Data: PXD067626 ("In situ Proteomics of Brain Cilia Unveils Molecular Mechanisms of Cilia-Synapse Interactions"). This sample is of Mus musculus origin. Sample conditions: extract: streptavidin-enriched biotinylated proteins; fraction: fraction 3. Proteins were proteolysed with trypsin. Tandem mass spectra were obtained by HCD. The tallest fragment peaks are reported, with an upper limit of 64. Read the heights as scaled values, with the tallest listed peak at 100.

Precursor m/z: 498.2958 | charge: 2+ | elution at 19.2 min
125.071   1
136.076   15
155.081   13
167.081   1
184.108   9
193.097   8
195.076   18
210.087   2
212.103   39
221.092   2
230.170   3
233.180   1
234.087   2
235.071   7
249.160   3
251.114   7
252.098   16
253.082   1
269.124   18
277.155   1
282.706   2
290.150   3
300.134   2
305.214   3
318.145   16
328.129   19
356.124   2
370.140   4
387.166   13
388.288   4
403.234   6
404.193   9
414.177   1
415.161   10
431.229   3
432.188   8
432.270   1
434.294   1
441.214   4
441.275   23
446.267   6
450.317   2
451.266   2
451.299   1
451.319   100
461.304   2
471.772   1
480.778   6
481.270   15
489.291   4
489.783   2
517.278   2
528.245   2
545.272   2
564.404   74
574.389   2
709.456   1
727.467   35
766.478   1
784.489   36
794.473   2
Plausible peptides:
* GPGGYIK[TMTpro] [low, 40%]
* GPGYGIK[TMTpro] [very low, 35%]
Two adjacent residues could be the other way round.
Neutral mass: 994.577 Da
Fragment annotation (top candidate): 136.076: immonium Y; 155.081: b2; 184.108: a3; 193.097: int GY-CO; 212.103: b3; 221.092: int GY; 249.160: int YI-CO; 251.114: b4-H2O; 269.124: b4; 277.155: int YI; 305.214: whole tag; 404.193: a5; 414.177: b5-H2O; 432.188: b5; 434.294: y1-NH3; 451.319: y1; 489.291: prec-H2O++; 489.783: prec-NH3++; 517.278: a6; 545.272: b6; 564.404: y2; 709.456: y3-H2O; 727.467: y3; 766.478: y4-H2O; 784.489: y4